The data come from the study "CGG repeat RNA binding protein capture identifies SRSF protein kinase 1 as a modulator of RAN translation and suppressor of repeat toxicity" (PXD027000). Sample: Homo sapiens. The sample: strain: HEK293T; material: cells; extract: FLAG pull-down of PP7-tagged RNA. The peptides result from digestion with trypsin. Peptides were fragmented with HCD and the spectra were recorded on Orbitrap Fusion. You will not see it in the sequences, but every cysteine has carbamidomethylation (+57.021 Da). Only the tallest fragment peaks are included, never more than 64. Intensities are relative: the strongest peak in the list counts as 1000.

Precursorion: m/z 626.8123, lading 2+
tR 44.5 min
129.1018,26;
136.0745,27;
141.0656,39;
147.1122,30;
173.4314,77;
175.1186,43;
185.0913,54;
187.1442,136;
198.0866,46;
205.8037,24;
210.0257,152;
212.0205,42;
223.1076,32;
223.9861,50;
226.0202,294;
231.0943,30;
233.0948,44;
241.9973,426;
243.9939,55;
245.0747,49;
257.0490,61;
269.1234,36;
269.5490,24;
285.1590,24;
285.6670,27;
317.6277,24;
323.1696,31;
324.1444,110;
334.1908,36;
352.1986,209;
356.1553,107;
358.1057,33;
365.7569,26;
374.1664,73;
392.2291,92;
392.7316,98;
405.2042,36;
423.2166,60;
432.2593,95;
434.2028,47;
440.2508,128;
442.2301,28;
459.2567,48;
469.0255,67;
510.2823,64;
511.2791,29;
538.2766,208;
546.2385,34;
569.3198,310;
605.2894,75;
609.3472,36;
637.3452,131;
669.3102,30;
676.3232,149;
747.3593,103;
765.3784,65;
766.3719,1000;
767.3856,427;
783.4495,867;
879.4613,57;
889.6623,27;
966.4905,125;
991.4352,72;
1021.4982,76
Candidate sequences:
1. GTQSIPNDSPAR[Label:13C(6)15N(4)] (prob. 75%)
Fragment matches:
129.1018,26 unassigned;
136.0745,27 unassigned;
141.0656,39 b2-H2O;
147.1122,30 unassigned;
173.4314,77 unassigned;
175.1186,43 unassigned;
185.0913,54 unassigned;
187.1442,136 unassigned;
198.0866,46 unassigned;
205.8037,24 unassigned;
210.0257,152 unassigned;
212.0205,42 unassigned;
223.1076,32 unassigned;
223.9861,50 unassigned;
226.0202,294 unassigned;
231.0943,30 unassigned;
233.0948,44 unassigned;
241.9973,426 unassigned;
243.9939,55 unassigned;
245.0747,49 unassigned;
257.0490,61 unassigned;
269.1234,36 b3-H2O;
269.5490,24 unassigned;
285.1590,24 unassigned;
285.6670,27 unassigned;
317.6277,24 unassigned;
323.1696,31 unassigned;
324.1444,110 unassigned;
334.1908,36 unassigned;
352.1986,209 unassigned;
356.1553,107 b4-H2O;
358.1057,33 unassigned;
365.7569,26 unassigned;
374.1664,73 b4;
392.2291,92 unassigned;
392.7316,98 unassigned;
405.2042,36 unassigned;
423.2166,60 y4-NH3;
432.2593,95 unassigned;
434.2028,47 unassigned;
440.2508,128 y4;
442.2301,28 unassigned;
459.2567,48 unassigned;
469.0255,67 unassigned;
510.2823,64 unassigned;
511.2791,29 unassigned;
538.2766,208 unassigned;
546.2385,34 unassigned;
569.3198,310 unassigned;
605.2894,75 unassigned;
609.3472,36 unassigned;
637.3452,131 unassigned;
669.3102,30 y6;
676.3232,149 unassigned;
747.3593,103 unassigned;
765.3784,65 unassigned;
766.3719,1000 y7;
767.3856,427 unassigned;
783.4495,867 unassigned;
879.4613,57 y8;
889.6623,27 unassigned;
966.4905,125 y9;
991.4352,72 unassigned;
1021.4982,76 unassigned